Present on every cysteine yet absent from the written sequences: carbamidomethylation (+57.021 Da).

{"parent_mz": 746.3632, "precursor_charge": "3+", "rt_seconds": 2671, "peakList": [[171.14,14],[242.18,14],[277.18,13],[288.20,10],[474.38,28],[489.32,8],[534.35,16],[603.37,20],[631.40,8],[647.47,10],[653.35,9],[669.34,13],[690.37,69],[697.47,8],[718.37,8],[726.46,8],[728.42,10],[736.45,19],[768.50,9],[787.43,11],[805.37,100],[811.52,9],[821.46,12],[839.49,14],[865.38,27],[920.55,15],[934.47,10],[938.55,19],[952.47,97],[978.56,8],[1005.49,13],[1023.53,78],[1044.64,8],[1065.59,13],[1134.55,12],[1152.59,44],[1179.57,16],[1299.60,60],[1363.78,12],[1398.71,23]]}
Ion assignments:
288.20  y2+ +LR
474.38  y4+ +GE
603.37  y5+ +E
690.37  y6+ +S
805.37  y7+ +D
952.47  y8+ +F
1023.53  y9+ +A
1152.59  y10+ +E
1299.60  y11+ +F
1398.71  y12+ +V
171.14  b2+ +GL
242.18  b3+ +A
669.34  b6+ +YYT
726.46  b7+ +G
839.49  b8+ +L
938.55  b9+ +V
787.43  y7-H2O+
934.47  y8-H2O+
1005.49  y9-H2O+
1134.55  y10-H2O+
821.46  b8-H2O+
920.55  b9-H2O+
534.35  b10-H2O++
811.52  a8+
Possible peptides:
* GLAYYTGLVFEAFDSEGELR (confident)
Modified residues: none | Calculated monoisotopic mass: 2236.0688 Da | Intensity explained: 79% | Bonds covered: 14 of 19 | Measured neutral mass: 2236.068 Da | Order taken from the database: G1-L2, Y4-T6, G17-E18, L19-R20

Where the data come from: Proteins were proteolysed with trypsin. MS instrument: Orbitrap Fusion Lumos. MS2 resolution: low (0.5 m/z tolerance).